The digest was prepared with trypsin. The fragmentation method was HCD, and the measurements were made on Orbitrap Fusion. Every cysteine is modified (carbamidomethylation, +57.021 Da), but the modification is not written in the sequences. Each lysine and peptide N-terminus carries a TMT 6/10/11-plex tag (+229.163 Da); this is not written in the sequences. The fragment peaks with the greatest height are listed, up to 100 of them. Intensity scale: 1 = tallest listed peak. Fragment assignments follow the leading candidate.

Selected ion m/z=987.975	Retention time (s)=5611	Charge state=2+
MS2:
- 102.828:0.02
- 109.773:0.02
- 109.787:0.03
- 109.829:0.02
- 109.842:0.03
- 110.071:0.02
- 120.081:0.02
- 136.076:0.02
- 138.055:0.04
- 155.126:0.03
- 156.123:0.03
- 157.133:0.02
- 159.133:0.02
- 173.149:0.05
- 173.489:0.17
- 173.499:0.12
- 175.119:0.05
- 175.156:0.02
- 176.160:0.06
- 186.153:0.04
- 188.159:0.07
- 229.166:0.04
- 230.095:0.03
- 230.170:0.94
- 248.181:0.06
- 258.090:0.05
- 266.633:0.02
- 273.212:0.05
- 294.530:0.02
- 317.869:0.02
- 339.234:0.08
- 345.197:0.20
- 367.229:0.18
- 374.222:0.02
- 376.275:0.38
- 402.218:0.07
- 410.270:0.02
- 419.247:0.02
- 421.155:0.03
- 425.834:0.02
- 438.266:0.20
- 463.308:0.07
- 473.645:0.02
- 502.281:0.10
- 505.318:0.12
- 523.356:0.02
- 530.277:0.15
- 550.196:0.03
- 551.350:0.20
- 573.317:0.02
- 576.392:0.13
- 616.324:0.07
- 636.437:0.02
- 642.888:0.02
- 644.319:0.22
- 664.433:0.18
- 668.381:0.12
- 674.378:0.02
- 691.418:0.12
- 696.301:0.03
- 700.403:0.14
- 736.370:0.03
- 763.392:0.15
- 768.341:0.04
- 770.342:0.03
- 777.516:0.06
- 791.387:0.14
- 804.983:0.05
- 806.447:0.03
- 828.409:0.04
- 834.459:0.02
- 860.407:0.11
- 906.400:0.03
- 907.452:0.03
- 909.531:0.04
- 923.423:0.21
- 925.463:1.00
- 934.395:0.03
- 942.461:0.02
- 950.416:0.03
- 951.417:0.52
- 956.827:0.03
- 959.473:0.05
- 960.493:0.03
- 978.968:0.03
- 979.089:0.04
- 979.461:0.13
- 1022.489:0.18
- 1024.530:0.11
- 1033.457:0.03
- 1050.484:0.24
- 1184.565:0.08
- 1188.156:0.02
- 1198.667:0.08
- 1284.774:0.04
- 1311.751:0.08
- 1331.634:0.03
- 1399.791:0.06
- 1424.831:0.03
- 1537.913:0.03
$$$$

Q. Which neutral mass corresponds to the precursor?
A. Computed: 1973.935 Da. Method: (m/z − 1.00728) × 2.

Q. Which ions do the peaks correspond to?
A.
* 376.275 = y1 +K
* 505.318 = y2 +E
* 668.381 = y3 +Y
* 828.409 = y4 +C
* 925.463 = y5 +P
* 1024.530 = y6 +V
* 1184.565 = y7 +C
* 1331.634 = y8 +F
* 345.197 = b1 +D
* 402.218 = b2 +G
* 530.277 = b3 +Q
* 644.319 = b4 +N
* 791.387 = b5 +F
* 951.417 = b6 +C
* 1050.484 = b7 +V
* 907.452 = y5-H2O
* 934.395 = b6-NH3
* 1033.457 = b7-NH3
* 374.222 = a2
* 502.281 = a3
* 616.324 = a4
* 763.392 = a5
* 923.423 = a6
* 1022.489 = a7
* 978.968 = parent-H2O^2
* 979.461 = parent-NH3^2
* 230.095 = internal PC-CO
* 258.090 = internal PC
* 421.155 = internal PCY
* 550.196 = internal PCYE
* 120.081 = imm F
* 136.076 = imm Y
* 230.170 = cleaved tag

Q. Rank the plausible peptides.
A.
- DGQNFCVPCYEK | almost certain, 99%

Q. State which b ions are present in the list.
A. b1, b2, b3, b4, b5, b6 and b7.